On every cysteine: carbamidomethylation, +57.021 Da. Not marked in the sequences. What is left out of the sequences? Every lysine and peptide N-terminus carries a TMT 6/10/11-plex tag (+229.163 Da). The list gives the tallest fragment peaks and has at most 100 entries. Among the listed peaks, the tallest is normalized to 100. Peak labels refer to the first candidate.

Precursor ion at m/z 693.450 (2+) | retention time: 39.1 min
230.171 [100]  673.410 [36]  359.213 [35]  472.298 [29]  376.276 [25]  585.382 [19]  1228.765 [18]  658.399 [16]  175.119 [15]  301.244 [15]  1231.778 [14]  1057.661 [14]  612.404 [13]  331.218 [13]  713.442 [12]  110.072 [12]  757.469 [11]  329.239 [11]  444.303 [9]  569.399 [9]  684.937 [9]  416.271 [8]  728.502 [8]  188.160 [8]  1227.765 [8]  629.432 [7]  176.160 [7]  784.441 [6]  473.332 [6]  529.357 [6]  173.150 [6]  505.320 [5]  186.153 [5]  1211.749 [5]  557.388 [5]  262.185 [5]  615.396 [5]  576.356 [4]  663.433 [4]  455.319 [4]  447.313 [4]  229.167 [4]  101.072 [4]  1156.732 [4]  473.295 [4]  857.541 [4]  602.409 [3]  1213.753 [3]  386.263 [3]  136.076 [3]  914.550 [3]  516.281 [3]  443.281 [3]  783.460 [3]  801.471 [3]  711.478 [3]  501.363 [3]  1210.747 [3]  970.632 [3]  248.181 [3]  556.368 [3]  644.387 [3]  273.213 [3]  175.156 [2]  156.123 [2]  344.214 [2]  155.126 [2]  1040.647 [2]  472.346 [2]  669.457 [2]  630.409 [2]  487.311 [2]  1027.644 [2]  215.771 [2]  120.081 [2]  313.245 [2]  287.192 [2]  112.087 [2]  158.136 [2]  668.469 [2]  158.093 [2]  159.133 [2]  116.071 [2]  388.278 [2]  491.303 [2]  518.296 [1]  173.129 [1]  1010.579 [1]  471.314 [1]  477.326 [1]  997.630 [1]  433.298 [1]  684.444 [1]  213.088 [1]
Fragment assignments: 230.17 (tag ion) | 658.40 (b4) | 175.12 (y1) | 301.24 (a1) | 1057.66 (y7) | 612.40 (y3-17) | 757.47 (b5) | 329.24 (b1) | 684.94 (prec-17(2+)) | 416.27 (b2) | 728.50 (y4) | 629.43 (y3) | 529.36 (b3) | 857.54 (y5) | 711.48 (y4-17) | 501.36 (a3) | 970.63 (y6) | 630.41 (a4) | 112.09 (immonium R-17) | 158.09 (y1-17) | 388.28 (a2) | 684.44 (prec-18(2+))
Potential peptides:
1. VSIEVPKR: high, 99%
Modified residues: only the fixed ones
Formula: C57[13C]8H114N14[15N]2O16
Intensity explained: 38%
Bonds covered: 6 of 7
From protein: Titin (Ttn, A2ASS6)
Protein's organism: Mus musculus
Precursor neutral mass: 1384.885 Da
Probably mixed in: EIIQPAEK (2+, m/z 693.43): 376.28 (y1) | 472.30 (b2) | 505.32 (y2) | 576.36 (y3) | 585.38 (b3) | 673.41 (y4) | 713.44 (b4) | 801.47 (y5) | 914.55 (y6) | 1010.58 (b7) | 1027.64 (y7)

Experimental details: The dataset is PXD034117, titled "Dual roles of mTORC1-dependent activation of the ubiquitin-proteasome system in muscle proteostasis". Material from Mus musculus was analysed. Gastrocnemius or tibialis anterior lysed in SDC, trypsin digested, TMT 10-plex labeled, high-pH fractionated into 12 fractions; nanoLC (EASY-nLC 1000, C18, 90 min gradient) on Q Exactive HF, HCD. Sample details: material: skeletal muscle. Protease for the digest: trypsin. The peptides were measured on Q Exactive HF.